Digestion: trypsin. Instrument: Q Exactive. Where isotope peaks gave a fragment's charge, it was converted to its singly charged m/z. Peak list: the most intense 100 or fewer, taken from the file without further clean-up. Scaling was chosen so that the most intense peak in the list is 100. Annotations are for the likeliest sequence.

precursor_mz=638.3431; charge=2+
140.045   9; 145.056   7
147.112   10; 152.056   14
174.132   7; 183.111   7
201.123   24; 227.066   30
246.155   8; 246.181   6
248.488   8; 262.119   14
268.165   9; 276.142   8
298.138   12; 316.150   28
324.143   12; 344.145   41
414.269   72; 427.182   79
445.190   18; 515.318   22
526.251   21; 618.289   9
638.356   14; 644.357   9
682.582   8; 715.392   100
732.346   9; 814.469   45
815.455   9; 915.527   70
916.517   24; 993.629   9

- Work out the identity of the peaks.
  147.112  y1
246.181  y2
201.123  b2
316.150  b3
445.190  b4
814.469  y7-17
183.111  b2-18
298.138  b3-18
427.182  b4-18

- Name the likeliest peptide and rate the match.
  LSDEQKIDTVK
Match probability: 99%
Other possibilities: n/a